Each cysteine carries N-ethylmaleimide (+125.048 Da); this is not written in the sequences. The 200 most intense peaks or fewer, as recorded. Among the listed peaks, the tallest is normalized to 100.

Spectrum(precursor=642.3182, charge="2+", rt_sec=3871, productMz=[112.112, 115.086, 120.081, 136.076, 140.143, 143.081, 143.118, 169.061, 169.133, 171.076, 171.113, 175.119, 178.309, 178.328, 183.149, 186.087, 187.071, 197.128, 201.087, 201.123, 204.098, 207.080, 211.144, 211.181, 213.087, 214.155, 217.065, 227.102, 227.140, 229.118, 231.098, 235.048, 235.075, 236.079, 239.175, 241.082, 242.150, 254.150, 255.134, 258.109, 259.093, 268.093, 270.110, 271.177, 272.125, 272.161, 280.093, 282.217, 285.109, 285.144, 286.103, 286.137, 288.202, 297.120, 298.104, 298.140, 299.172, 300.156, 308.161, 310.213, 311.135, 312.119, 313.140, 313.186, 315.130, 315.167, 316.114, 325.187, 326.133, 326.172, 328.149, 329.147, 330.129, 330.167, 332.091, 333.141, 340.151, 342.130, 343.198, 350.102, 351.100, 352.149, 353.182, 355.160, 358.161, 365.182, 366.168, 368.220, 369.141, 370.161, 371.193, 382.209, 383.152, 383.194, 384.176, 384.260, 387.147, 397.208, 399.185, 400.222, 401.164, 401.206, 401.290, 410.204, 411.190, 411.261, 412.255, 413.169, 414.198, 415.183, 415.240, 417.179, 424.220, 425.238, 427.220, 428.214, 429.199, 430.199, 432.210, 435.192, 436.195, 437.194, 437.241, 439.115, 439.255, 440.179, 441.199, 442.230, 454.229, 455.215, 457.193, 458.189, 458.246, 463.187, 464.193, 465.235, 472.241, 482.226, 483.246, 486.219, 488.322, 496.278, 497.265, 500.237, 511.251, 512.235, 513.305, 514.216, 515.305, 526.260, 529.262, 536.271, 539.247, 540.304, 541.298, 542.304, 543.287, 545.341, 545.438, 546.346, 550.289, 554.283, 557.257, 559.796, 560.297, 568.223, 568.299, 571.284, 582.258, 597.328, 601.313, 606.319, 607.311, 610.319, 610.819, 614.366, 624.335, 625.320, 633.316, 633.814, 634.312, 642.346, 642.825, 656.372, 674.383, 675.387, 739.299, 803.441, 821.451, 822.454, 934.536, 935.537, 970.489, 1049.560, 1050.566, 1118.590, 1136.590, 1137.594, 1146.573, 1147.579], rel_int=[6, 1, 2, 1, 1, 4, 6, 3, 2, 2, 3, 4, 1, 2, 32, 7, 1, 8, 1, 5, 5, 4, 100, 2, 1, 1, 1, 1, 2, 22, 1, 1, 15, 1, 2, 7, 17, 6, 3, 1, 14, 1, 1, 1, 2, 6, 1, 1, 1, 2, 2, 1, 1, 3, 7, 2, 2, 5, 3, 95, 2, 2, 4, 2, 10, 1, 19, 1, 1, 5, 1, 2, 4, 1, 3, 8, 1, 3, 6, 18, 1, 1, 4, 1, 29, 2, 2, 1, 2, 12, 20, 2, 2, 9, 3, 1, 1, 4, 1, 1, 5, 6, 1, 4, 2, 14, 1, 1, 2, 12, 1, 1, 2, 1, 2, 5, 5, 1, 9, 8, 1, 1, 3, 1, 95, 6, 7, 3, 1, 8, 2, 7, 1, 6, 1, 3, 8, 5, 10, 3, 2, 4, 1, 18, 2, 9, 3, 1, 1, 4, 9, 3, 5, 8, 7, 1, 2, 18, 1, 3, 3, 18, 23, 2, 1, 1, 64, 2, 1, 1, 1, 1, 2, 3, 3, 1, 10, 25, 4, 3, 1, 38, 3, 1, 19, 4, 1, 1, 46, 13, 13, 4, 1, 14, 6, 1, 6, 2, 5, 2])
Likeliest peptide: M(ox)SDIFEGSLIR (prob. 90%)
PTMs: oxidation on M1 | Theoretical neutral mass: 1282.6227 Da | Precursor error: -0.7 ppm | Share of listed intensity explained: 18% | Order taken from the database: none
Fragment ions:
y1 175.119
y2 288.202
y3 401.290
y4 488.322
y5 545.341
y6 674.383
y7 821.451
y8 934.536
y9 1049.560
y10 1136.590
b2 235.075
b3 350.102
b4 463.187
b6 739.299
y2-17 271.177
y3-17 384.260
y6-18 656.372
y7-18 803.441
y10-18 1118.590
y10-18^2 559.796
b2-64 171.076
b2-18 217.065
b3-64 286.103
b3-18 332.091
b4-64 399.185
a2 207.080
a4 435.192
p-64^2 610.319
p-18^2 633.316
imm(F) 120.081
b2 13C 236.079
a4 13C 436.195
b4 13C 464.193
y5 13C 546.346
y10-18^2 13C 560.297
p-64^2 13C 610.819
p-18^2 13C 633.814
p-18^2 13C2 634.312
y6 13C 675.387
y7 13C 822.454
y8 13C 935.537
y9 13C 1050.566
y10 13C 1137.594

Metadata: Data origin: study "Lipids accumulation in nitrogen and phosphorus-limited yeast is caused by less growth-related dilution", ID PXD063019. Species listed for the study: Yarrowia lipolytica and Rhodotorula toruloides. Sample details: strain: IFO0880; material: cells; method: label-free data-dependent acquisition, Orbitrap Fusion Lumos. Protease: trypsin. Fragmentation by HCD.